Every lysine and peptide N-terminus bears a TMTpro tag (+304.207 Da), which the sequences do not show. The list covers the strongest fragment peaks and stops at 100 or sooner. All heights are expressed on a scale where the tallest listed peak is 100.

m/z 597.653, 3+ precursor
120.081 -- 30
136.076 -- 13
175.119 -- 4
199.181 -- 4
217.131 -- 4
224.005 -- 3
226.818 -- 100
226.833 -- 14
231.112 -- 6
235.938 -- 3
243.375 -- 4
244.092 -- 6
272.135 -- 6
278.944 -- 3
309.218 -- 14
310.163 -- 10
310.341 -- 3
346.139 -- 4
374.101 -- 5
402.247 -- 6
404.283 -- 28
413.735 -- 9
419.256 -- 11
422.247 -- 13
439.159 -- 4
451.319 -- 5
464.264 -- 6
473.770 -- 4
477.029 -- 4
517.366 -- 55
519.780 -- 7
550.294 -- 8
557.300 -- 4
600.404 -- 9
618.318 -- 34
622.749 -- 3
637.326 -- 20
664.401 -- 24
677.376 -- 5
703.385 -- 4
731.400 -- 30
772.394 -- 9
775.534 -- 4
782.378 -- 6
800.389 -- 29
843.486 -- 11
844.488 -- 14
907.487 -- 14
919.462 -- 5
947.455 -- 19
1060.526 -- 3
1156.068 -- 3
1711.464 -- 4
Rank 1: NMSYFLISELNR (prob. 0.65); else NMSYFLLSELNR (prob. 0.35)
Measured neutral mass: 1789.937 Da
Matched peaks, taking the likeliest candidate: y1 (175.119), y3 (402.247), y5 (618.318), y6 (731.400), y7 (844.488), b1 (419.256), b2 (550.294), b3 (637.326), b4 (800.389), b5 (947.455), y2-NH3 (272.135), b4-H2O (782.378), a4 (772.394), a5 (919.462), Imm-F (120.081), Imm-Y (136.076)

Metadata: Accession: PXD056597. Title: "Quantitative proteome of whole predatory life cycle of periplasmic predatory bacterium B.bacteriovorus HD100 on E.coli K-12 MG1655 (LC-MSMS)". Species: Bdellovibrio bacteriovorus HD100. Sample details: strain: HD100 and K-12 MG1655; material: cell pellet; genotype: wild type; medium: Ca/HEPES buffer. The proteins had been digested by trypsin. The experiment used Orbitrap Fusion Lumos as its mass spectrometer.